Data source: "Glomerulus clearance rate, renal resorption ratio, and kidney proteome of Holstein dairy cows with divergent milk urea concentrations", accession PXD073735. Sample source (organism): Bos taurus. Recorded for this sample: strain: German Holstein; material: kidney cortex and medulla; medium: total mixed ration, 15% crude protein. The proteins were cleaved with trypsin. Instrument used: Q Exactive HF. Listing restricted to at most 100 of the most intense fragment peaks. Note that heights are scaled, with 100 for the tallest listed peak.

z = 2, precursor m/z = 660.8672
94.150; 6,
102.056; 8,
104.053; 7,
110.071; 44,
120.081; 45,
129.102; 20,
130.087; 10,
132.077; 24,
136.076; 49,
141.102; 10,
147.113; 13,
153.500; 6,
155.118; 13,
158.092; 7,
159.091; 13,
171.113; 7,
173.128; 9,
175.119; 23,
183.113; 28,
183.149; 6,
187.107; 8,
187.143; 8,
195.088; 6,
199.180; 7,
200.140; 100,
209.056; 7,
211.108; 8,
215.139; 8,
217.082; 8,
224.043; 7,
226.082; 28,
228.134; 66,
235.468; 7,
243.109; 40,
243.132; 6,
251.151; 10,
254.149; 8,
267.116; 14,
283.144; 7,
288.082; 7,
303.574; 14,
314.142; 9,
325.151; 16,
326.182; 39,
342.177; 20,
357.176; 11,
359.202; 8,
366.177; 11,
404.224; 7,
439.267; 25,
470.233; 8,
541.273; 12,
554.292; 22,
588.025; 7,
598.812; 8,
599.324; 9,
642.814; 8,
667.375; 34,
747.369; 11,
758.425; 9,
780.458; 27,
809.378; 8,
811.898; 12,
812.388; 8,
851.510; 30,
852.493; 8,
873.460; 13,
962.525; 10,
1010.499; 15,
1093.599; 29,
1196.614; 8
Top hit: NLNQALLDLHGL (prob. 99%)
Formula: C58H97N17O18
Precursor mass error: +0.1 ppm
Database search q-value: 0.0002
Precursor neutral mass: 1319.720 Da
Cleavage: one end was not made by the enzyme
Stretches of unproven order: N1-L2, H10-L12
What each peak is: 110.071 is imm. H, 171.113 is y2-18, 195.088 is HG internal, 200.140 is a2, 211.108 is b2-17, 228.134 is b2, 243.109 is NQ internal, 251.151 is LH internal, 325.151 is b3-17, 326.182 is y3, 342.177 is b3, 366.177 is DLH internal, 439.267 is y4, 470.233 is b4, 541.273 is b5, 554.292 is y5, 667.375 is y6, 780.458 is y7, 962.525 is y9-17, 1093.599 is y10